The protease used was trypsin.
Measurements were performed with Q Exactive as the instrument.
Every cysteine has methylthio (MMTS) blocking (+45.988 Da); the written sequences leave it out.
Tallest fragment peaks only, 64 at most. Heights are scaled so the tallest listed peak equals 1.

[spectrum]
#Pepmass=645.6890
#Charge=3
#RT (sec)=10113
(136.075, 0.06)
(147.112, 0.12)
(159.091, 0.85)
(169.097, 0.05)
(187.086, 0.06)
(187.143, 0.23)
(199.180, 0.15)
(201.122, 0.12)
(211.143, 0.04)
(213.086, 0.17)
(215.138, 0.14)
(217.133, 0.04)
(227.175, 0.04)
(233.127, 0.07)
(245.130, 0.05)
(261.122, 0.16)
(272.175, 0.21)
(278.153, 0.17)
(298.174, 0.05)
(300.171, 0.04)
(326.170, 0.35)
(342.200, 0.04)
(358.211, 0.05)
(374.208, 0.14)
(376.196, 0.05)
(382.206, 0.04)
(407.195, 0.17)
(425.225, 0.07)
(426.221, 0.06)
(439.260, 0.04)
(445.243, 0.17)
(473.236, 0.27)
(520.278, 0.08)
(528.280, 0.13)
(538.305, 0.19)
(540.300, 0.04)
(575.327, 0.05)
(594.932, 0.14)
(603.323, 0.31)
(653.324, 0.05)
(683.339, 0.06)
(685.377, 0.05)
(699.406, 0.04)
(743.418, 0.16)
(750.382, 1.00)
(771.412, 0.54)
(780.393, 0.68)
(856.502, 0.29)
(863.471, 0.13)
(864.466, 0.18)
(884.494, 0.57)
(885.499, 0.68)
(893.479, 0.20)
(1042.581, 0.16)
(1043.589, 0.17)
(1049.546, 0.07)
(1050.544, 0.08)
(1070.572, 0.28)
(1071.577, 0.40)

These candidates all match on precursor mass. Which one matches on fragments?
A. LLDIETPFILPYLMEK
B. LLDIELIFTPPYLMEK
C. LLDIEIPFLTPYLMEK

A
b and y ions that find a matching peak: 10 for A, 7 for B and 7 for C.

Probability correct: 0.98
Explained peaks: Y immonium 136.075; y1 147.112; a2 199.180; b2 227.175; b3 342.200; y3 407.195; y4 520.278; y5 683.339; b6 685.377; y6 780.393; y7 893.479; b9 1042.581; b9 iso1 1043.589